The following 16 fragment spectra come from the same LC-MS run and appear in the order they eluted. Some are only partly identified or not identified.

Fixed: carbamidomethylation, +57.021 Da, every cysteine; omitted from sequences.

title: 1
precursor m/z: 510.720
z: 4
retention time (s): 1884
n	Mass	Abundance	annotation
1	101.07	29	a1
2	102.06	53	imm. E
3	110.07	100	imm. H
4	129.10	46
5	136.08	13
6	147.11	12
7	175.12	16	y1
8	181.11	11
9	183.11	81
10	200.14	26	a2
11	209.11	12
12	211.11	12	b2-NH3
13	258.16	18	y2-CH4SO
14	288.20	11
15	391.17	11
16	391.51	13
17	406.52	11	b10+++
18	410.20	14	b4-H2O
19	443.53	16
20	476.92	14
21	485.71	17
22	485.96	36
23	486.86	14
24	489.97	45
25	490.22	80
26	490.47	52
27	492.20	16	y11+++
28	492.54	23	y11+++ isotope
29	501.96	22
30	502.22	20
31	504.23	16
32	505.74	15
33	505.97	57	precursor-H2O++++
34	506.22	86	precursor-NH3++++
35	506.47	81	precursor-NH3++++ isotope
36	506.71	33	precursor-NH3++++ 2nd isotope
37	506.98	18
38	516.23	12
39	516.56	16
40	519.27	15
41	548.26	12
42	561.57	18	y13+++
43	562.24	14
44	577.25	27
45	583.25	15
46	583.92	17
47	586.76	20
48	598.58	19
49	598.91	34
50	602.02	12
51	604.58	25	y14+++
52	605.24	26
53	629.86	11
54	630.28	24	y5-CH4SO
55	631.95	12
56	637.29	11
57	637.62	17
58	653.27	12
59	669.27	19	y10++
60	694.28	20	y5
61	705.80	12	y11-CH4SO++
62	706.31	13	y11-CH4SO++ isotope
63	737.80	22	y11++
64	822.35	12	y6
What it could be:
1. QVEAHHFCAHQNEEM(+15.99)R as its M+1 isotope, 0.60

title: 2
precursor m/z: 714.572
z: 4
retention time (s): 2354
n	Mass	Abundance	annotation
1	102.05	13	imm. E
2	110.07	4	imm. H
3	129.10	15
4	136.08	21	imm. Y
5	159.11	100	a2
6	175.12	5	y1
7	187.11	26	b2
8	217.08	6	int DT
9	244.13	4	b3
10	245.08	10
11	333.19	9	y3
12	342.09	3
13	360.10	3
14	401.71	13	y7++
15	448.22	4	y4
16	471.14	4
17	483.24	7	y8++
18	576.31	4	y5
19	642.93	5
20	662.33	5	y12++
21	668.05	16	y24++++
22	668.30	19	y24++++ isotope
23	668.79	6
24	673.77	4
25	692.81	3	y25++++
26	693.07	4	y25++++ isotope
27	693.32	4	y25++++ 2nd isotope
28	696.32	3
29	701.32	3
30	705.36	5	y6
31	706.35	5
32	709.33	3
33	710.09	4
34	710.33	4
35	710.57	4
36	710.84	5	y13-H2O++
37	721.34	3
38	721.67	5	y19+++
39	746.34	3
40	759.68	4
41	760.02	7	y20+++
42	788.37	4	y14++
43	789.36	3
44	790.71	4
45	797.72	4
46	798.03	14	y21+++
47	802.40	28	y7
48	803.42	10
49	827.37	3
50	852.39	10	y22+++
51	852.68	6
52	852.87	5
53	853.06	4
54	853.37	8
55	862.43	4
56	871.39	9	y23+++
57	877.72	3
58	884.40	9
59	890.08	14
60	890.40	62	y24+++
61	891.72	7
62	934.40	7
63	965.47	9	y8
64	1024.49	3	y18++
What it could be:
1. SVGGYNDDTN(+0.98)KQHDTTGVYPEKDTGR, 0.65
2. SVGGYNDDTNKQ(+0.98)HDTTGVYPEKDTGR, 0.15
3. SVGGYN(+0.98)DDTNKQHDTTGVYPEKDTGR, 0.10
The peaks do not settle the modification site.

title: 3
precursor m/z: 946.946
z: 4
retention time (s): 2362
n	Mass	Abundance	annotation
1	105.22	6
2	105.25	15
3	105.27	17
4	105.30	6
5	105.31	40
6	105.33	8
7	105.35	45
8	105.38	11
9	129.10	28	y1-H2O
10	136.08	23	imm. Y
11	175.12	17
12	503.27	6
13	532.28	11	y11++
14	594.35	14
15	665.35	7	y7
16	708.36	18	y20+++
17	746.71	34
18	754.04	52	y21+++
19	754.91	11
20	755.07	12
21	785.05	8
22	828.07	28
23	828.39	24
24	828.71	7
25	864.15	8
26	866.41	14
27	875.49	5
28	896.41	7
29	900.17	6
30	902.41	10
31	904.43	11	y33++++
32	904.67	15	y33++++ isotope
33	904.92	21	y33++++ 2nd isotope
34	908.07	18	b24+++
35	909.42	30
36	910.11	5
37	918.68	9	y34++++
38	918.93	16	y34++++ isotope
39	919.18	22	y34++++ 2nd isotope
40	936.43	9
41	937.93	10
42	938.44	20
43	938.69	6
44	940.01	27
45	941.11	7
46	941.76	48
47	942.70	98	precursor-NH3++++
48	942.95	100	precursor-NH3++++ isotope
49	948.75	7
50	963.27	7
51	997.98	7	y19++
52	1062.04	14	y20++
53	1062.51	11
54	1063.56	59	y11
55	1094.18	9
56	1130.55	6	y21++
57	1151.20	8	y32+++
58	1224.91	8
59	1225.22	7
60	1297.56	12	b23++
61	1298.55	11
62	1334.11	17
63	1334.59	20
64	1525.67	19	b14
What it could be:
1. LGYGDDTTEKTQTN(+0.98)HKEENTSNEKPSTITSATSAK, 0.40
2. LGYGDDTTEKTQ(+0.98)TNHKEENTSNEKPSTITSATSAK, 0.10
The peaks do not settle the modification site.

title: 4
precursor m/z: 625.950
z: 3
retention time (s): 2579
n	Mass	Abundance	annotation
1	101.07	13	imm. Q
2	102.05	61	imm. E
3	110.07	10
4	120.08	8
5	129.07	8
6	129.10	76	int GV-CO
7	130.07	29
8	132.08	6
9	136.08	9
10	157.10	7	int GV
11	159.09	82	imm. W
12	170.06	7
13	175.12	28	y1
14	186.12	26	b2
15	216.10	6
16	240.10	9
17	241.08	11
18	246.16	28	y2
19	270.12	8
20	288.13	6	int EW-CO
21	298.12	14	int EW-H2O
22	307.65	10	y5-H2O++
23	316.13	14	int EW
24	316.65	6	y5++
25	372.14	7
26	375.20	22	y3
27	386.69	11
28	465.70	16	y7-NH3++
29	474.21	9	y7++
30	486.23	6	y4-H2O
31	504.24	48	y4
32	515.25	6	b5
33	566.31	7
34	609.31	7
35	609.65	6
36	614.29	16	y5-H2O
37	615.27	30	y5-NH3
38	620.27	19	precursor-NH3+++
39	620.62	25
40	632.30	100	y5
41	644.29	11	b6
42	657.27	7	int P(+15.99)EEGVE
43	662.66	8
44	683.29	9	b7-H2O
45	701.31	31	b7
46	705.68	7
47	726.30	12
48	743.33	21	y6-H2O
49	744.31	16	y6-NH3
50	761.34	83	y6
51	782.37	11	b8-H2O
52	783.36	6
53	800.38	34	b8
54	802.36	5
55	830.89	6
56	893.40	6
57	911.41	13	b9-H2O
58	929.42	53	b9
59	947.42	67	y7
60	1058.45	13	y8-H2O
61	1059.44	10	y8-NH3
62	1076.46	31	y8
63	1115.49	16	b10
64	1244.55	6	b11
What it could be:
1. GKSP(+15.99)EEGVEWEQEEAR, 0.70

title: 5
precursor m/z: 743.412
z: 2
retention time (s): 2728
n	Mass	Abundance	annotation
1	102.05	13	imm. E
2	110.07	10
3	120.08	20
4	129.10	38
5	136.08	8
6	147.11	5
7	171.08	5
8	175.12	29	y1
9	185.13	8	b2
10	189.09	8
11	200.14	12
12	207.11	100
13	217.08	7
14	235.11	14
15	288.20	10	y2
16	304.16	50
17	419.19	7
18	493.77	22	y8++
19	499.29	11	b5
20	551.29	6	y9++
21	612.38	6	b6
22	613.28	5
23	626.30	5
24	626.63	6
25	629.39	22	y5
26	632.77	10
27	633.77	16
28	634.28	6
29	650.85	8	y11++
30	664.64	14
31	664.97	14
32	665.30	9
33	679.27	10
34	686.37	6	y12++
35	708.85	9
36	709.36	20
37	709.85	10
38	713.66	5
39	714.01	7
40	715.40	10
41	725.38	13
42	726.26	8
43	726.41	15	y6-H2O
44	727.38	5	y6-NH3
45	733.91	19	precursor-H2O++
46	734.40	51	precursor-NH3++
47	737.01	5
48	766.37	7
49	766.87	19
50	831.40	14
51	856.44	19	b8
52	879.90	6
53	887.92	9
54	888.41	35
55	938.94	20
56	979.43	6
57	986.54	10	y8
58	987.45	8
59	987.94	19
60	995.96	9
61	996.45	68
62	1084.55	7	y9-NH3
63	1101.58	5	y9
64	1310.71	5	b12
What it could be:
1. LAAKDLEDANRLR as its M+1 isotope, 0.99
Residues the ladder does not order: A3-K4, E7-D8, A9-R11

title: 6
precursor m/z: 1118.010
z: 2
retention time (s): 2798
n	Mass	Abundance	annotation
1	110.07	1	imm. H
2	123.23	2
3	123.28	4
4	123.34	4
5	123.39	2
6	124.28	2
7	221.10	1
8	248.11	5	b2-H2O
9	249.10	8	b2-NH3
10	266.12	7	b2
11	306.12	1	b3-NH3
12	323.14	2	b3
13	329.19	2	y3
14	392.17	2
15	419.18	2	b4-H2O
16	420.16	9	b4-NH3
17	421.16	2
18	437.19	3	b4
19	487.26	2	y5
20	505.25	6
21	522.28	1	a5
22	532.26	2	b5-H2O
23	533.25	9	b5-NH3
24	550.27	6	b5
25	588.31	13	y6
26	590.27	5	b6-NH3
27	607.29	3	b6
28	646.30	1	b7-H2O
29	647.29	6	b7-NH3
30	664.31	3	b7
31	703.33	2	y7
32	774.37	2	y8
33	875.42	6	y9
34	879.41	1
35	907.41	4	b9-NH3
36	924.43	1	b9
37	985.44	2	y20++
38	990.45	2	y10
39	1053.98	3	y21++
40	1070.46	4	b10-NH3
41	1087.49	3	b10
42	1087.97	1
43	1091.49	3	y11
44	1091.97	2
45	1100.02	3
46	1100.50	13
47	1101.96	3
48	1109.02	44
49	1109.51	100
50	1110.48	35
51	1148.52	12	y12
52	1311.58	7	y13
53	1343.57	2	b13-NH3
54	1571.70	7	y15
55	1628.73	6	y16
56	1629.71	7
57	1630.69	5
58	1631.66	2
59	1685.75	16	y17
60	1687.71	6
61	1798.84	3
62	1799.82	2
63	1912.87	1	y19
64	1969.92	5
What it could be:
1. QHGNIGGPYYGTN(+0.98)TADTGTGPR, 0.99
Residues the ladder does not order: P8-Y9, G18-T19, G20-R22

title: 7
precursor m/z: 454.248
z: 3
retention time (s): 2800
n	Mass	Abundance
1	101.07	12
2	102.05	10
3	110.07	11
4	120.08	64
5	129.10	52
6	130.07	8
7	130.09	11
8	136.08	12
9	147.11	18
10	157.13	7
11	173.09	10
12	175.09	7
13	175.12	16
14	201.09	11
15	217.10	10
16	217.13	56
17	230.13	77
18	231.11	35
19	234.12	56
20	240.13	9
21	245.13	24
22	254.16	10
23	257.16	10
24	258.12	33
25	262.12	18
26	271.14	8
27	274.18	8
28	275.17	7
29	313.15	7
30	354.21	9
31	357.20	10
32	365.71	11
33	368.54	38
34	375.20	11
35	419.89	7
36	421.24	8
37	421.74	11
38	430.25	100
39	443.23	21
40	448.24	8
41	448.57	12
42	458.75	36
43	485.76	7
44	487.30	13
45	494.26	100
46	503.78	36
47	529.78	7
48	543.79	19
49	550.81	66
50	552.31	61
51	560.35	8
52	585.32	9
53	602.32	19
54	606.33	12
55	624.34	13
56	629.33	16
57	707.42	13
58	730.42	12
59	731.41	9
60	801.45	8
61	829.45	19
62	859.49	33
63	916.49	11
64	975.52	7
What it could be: none found

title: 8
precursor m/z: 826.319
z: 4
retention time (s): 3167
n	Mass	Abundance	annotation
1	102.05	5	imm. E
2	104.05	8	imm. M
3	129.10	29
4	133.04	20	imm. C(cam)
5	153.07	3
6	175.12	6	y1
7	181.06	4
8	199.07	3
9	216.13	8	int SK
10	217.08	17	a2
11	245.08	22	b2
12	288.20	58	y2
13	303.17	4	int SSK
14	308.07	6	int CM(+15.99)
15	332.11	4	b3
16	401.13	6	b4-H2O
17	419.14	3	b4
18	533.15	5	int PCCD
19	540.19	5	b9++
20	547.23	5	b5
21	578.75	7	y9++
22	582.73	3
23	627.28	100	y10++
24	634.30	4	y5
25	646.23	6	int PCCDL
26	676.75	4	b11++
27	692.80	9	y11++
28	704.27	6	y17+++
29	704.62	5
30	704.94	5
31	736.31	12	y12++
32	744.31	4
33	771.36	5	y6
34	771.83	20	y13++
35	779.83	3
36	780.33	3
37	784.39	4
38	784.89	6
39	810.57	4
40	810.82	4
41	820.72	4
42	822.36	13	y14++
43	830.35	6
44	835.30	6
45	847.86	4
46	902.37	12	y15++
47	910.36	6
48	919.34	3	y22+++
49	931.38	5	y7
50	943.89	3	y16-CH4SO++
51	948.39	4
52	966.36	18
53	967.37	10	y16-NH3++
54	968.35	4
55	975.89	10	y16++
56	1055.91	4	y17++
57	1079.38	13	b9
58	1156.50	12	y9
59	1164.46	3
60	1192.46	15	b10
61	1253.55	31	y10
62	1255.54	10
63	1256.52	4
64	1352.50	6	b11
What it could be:
1. DESSKPCCDLCM(+15.99)CTASMPPQCHCADIR, 0.95
2. DESSKPCCDLCMCTASM(+15.99)PPQCHCADIR, 0.05
The peaks do not settle the modification site.
Residues the ladder does not order: D1-E2, P6-D9, P19-Q20, C23-D25

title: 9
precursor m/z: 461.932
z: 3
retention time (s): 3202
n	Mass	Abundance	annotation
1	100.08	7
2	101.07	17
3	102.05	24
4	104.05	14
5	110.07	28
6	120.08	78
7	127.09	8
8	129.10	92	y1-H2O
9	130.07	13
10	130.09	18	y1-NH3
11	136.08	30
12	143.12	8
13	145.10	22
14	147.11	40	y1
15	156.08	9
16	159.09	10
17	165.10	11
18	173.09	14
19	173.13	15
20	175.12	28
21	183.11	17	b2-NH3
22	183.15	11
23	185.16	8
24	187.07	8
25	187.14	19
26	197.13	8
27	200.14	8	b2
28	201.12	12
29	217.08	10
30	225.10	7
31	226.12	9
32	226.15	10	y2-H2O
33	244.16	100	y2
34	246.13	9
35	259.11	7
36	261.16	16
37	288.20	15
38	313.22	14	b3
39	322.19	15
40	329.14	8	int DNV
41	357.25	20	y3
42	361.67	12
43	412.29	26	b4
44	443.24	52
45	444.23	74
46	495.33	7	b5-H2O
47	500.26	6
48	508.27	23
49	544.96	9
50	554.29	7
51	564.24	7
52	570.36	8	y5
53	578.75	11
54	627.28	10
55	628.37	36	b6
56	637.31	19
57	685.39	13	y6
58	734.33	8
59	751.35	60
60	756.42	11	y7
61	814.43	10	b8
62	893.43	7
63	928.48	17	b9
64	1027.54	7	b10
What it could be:
1. KALVTDADNVIPK, 0.99
Residues the ladder does not order: K1-A2, T5-D6

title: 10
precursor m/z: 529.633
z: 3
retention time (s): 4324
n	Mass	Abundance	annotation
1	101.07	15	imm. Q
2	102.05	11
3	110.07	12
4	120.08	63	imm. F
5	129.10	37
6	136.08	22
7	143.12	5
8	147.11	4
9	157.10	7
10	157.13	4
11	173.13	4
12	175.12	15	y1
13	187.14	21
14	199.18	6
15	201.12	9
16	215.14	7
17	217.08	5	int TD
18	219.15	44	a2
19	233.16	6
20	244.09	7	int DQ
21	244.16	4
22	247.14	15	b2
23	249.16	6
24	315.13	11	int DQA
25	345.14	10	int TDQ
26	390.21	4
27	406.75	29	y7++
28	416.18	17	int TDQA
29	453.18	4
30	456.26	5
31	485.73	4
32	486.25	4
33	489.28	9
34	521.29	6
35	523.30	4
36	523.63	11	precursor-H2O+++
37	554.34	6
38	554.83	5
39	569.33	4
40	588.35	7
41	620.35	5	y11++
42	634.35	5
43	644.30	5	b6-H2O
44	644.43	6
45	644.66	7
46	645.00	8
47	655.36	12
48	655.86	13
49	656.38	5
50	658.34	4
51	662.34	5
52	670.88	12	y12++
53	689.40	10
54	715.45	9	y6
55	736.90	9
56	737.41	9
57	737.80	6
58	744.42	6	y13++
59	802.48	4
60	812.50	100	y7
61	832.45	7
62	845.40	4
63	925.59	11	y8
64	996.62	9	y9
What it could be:
1. VFTDQALPADLIKR, 0.99
Residues the ladder does not order: D4-Q5, A9-K13

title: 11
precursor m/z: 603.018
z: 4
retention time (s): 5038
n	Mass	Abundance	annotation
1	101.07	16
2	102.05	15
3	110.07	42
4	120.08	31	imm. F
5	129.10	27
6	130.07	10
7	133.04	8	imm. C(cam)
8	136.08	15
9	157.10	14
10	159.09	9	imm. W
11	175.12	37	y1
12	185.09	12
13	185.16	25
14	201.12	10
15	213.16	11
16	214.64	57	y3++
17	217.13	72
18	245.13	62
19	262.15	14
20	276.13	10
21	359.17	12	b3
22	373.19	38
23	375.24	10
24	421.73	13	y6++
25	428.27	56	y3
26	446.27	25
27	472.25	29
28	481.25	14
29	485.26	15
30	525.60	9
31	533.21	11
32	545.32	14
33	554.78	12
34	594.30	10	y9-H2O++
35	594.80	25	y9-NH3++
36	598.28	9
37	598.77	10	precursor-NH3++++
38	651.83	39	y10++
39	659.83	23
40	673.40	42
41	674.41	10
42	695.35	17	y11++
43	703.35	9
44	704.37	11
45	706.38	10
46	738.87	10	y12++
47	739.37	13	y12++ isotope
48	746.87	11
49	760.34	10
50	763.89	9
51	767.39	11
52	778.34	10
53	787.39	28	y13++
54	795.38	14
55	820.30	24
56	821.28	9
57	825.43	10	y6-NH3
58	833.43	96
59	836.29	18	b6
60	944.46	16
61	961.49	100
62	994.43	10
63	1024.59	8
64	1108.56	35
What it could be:
1. SRDW(+15.99)CDPSSPFTDLWDPRR, 0.25
2. SRDWCDP(+15.99)SSPFTDLWDPRR, 0.15
The peaks do not settle the modification site.

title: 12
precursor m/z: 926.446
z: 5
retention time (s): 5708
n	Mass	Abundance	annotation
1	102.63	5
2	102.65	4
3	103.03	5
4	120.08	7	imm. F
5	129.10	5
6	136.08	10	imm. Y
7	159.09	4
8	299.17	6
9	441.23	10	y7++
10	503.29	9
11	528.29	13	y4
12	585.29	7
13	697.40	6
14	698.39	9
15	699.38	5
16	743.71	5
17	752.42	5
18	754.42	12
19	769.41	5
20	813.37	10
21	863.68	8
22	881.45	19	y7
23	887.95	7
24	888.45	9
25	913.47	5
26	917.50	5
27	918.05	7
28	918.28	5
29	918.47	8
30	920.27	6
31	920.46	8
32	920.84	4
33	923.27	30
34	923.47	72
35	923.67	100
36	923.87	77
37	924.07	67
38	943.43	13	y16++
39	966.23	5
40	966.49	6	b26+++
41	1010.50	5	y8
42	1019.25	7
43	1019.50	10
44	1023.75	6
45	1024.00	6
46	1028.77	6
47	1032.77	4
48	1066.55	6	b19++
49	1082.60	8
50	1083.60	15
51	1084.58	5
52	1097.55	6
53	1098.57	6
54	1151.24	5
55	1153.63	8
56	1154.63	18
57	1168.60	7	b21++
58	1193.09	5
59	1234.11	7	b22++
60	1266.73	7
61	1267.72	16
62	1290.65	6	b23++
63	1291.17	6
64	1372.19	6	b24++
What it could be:
1. RPSYTN(+0.98)GPQEIYIQQGKGIFGMIYPGCPSTFEEPQQPQQR, 0.40

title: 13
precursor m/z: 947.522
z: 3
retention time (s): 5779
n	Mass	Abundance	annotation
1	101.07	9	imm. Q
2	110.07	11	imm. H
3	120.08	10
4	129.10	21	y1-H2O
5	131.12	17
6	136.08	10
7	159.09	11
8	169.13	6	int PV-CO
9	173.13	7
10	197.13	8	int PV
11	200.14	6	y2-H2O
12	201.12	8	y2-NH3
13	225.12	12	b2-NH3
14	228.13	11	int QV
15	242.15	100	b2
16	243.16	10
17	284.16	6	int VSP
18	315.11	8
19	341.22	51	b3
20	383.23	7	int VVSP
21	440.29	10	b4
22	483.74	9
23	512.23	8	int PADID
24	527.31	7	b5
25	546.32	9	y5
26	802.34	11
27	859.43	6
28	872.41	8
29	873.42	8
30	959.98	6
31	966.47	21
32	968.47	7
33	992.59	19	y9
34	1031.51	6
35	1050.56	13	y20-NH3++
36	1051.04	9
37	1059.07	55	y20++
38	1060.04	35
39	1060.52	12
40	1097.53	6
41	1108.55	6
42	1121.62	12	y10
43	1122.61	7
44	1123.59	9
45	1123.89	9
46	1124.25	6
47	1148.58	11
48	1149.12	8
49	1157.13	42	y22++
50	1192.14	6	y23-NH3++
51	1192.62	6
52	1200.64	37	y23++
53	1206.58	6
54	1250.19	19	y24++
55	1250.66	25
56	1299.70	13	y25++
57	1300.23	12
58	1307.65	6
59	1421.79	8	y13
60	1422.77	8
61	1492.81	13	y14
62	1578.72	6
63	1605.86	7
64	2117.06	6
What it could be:
1. LQVVSPVPADIDIANSVEPVHISQIAK as its M+1 isotope, 0.90
Residues the ladder does not order: L1-Q2, P6-V7, P8-I13, N15-V17, P19-I22, S23-K27

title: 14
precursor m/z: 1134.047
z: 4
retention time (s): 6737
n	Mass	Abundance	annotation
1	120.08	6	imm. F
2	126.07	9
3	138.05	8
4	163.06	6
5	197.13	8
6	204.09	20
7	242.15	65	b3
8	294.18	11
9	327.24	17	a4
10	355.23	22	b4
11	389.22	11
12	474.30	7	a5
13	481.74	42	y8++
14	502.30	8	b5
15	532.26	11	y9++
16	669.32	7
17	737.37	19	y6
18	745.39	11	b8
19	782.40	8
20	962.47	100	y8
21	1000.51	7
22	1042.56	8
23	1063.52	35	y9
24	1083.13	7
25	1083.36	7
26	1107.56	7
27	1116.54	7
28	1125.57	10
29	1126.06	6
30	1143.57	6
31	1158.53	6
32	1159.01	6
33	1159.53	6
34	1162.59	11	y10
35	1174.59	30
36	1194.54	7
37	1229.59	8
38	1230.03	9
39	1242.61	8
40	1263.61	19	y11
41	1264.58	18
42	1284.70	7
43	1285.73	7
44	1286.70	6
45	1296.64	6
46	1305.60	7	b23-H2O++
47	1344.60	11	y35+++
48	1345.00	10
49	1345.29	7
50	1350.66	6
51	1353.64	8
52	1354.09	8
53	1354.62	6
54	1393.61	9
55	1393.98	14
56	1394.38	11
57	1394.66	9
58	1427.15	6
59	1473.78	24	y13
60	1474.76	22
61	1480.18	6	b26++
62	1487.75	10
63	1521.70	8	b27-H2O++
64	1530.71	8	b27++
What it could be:
1. GALIFGDAPN(+0.98)NM(+15.99)QQFHNQDIFHDLAFTPLTVTPQGEYNVR, 0.20
2. GALIFGDAPNN(+0.98)M(+15.99)QQFHNQDIFHDLAFTPLTVTPQGEYNVR, 0.20
3. GALIFGDAPNNM(+15.99)QQFHN(+0.98)QDIFHDLAFTPLTVTPQGEYNVR, 0.15
4. GALIFGDAPNNM(+15.99)QQFHNQDIFHDLAFTPLTVTPQGEYNVR as its M+1 isotope, 0.10

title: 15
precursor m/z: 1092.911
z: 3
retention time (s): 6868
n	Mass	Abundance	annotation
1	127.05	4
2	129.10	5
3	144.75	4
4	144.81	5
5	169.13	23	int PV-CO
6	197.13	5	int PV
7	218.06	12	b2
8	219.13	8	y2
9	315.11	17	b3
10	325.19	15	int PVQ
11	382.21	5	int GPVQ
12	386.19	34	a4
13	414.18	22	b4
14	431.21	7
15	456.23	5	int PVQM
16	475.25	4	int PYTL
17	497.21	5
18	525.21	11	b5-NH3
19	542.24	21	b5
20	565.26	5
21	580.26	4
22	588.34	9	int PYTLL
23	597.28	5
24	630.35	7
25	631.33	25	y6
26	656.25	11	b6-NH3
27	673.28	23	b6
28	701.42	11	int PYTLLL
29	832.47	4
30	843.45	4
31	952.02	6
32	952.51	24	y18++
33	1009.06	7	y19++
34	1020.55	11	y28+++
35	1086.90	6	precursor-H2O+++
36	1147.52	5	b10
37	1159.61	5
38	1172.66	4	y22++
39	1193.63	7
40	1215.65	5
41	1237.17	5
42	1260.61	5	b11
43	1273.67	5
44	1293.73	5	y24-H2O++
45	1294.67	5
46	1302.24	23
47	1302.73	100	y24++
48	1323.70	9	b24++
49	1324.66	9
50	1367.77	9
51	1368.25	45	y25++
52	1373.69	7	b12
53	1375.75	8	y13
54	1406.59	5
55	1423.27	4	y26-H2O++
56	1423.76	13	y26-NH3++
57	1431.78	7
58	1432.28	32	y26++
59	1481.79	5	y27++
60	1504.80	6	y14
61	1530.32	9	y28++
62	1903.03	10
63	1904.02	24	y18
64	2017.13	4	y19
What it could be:
1. CGPVQMPYTLLLPSSKEGLTFRGIPN(+0.98)SISI, 0.85
Residues the ladder does not order: C1-G2, P7-Y8, T9-L10, P13-K16, G18-I24, P25-I28, S29-I30

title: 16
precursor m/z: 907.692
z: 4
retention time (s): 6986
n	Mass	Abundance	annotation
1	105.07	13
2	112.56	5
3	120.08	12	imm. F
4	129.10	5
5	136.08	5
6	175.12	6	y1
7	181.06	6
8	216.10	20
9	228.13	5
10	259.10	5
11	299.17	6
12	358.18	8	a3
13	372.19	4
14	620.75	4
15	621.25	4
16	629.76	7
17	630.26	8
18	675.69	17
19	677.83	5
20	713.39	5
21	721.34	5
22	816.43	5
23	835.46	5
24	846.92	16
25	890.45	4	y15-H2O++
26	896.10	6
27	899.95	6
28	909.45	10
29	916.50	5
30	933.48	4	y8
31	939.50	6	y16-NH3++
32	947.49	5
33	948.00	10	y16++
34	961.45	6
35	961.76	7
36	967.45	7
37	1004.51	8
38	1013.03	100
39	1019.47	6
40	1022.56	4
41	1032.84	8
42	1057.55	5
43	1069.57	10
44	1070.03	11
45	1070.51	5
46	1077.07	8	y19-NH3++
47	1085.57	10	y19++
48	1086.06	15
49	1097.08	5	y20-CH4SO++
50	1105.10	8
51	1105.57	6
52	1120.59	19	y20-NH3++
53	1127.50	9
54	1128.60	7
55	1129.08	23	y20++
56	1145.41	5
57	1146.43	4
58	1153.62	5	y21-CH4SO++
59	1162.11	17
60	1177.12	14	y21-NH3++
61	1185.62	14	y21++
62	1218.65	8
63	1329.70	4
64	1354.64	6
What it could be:
1. QQEEENEGSNILSGFAPEFLKEAFGVN(+0.98)M(+15.99)QIVR, 0.40
2. QQEEENEGSNILSGFAPEFLKEAFGVNM(+15.99)Q(+0.98)IVR, 0.15
The peaks do not settle the modification site.

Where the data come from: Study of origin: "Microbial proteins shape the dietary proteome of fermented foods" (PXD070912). Experimental condition: material: tempeh; extract: SDS lysate, S-Trap tryptic peptides. Peptides were produced with trypsin as the protease. Acquisition details: instrument Orbitrap Exploris 480, fragmentation HCD.